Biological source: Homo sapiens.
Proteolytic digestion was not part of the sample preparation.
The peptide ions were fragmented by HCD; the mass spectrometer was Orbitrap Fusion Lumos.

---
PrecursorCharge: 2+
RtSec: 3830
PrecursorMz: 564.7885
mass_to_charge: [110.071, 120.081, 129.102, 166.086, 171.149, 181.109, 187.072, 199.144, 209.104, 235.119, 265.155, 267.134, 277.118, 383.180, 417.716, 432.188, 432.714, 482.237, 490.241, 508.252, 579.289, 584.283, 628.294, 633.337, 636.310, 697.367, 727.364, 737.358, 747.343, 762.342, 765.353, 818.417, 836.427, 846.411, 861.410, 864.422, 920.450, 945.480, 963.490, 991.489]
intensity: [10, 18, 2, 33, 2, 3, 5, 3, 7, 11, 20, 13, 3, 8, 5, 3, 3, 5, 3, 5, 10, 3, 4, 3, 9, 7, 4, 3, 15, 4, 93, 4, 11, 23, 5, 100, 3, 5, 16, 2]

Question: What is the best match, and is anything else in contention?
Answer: HPSSVAGEVVF (0.99)

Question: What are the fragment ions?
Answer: 110.071 H immonium | 120.081 F immonium | 166.086 y1 | 171.149 VV-CO internal | 187.072 GE internal | 199.144 VV internal | 235.119 b2 | 265.155 y2 | 383.180 b8²⁺ | 432.714 b9²⁺ | 490.241 b5-H2O | 508.252 b5 | 579.289 b6 | 636.310 b7 | 737.358 a8 | 747.343 b8-H2O | 765.353 b8 | 836.427 a9 | 846.411 b9-H2O | 864.422 b9 | 945.480 b10-H2O | 963.490 b10

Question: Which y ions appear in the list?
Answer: y1 and y2.